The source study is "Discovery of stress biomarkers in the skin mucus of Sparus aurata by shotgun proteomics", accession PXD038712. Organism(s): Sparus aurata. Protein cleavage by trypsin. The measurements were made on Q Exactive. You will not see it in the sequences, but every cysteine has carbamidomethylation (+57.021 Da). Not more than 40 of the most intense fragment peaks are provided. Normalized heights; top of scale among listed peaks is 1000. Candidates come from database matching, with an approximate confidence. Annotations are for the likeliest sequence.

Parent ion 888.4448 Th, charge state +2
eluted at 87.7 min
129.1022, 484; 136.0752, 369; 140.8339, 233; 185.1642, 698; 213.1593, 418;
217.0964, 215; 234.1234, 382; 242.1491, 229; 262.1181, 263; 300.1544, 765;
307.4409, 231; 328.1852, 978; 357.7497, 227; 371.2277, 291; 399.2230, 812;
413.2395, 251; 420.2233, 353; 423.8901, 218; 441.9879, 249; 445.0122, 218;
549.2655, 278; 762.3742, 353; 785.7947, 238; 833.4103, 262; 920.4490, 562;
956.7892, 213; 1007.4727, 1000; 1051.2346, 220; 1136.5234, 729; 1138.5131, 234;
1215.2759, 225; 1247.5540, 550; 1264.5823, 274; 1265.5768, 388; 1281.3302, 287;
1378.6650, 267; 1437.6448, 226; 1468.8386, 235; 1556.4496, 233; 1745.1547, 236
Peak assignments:
* 420.2233 = y3+
* 549.2655 = y4+
* 762.3742 = y6+
* 833.4103 = y7+
* 920.4490 = y8+
* 1007.4727 = y9+
* 1136.5234 = y10+
* 1264.5823 = y11+
* 213.1593 = b2+
* 328.1852 = b3+
* 399.2230 = b4+
* 129.1022 = y1-H2O+
* 1247.5540 = y11-NH3+
* 185.1642 = a2+
* 371.2277 = a4+
* 242.1491 = internal LQ
* 300.1544 = internal DAL
* 1265.5768 = y11+ iso1
Best match: LVDALQESSANVESWK
P(correct): 0.99
Mods: none | Precursor error: +0.7 ppm | Explained intensity: 63% | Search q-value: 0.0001 | Species: Sparus aurata | Neutral mass: 1774.875 Da